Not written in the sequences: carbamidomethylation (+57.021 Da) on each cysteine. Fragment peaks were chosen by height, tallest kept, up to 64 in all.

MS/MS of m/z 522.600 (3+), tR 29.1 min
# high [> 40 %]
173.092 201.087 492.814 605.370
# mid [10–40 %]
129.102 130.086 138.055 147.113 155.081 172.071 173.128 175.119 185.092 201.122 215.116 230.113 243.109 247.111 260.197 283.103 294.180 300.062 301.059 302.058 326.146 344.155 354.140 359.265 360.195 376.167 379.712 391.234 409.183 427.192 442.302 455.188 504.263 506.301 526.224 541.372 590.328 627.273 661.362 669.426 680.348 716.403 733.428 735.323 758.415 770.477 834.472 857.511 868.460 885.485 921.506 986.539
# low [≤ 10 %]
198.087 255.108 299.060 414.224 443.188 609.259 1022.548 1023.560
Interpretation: AEGGGATTSTQVM[Oxidation]VIK 99%
Modifications: oxidation on M13
Elemental formula: C64H112N18O25S
Share of listed intensity explained: 51%
Backbone bonds with an ion: 11 of 15
Protein's organism: Homo sapiens
Neutral mass: 1564.778 Da
Ion assignments: [(129.102, "y1-H2O"), (130.086, "y1-NH3"), (147.113, "y1"), (172.071, "int. GGG"), (173.092, "a2"), (201.087, "b2"), (230.113, "a3"), (243.109, "int. GGGA"), (260.197, "y2"), (354.140, "b5-H2O"), (359.265, "y3"), (360.195, "int. M[Oxidation]VI"), (442.302, "y4-CH4SO"), (443.188, "b6"), (506.301, "y4"), (526.224, "b7-H2O"), (541.372, "y5-CH4SO"), (605.370, "y5"), (627.273, "b8-H2O"), (669.426, "y6-CH4SO"), (716.403, "y6-NH3"), (733.428, "y6"), (770.477, "y7-CH4SO"), (834.472, "y7"), (857.511, "y8-CH4SO"), (921.506, "y8"), (1022.548, "y9"), (1023.560, "y9 M+1")]

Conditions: Species: Homo sapiens. Proteins were subjected to digestion with trypsin. Fragmentation method: HCD.